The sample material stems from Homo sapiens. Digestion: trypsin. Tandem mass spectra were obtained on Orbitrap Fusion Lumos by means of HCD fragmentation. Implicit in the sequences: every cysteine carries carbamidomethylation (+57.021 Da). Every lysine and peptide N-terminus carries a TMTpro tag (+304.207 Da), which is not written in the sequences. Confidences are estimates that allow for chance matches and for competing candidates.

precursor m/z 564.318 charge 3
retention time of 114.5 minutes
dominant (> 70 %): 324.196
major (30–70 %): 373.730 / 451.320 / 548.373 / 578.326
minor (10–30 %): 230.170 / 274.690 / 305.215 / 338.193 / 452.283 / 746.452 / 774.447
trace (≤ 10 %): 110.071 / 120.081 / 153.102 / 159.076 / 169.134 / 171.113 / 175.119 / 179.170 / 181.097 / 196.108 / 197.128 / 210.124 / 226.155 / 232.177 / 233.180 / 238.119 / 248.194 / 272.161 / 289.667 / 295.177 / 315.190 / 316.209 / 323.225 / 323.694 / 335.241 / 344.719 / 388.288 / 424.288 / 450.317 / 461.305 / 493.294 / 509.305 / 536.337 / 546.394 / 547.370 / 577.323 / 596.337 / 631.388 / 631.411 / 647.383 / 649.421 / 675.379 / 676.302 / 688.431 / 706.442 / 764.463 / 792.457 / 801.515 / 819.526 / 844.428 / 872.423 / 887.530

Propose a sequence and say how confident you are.
FGS(+79.97)PVLGTPK
Est. probability: 99%

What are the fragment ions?
y1 = 451.320, y2 = 548.373, y2++ = 274.690, y3 = 649.421, y4 = 706.442, y5 = 819.526, b1 = 452.283, b2 = 509.305, b3 = 676.302, b5 = 872.423, y3-H2O = 631.411, y3-H2O++ = 316.209, y4-H2O = 688.431, y4-H2O++ = 344.719, y5-H2O = 801.515, b3-H3PO4 = 578.326, b4-H3PO4 = 675.379, b5-H3PO4 = 774.447, b6-H3PO4 = 887.530, a1 = 424.288, a5 = 844.428, internal GT = 159.076, internal PV-CO = 169.134, internal LG = 171.113, internal PV = 197.128, internal LGT = 272.161, imm. F = 120.081, intact tag = 305.215

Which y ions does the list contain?
y1, y2, y3, y4 and y5.

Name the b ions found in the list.
b1, b2, b3 and b5.

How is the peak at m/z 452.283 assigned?
m/z 452.283 is b1: the first residue (F), charge 1+.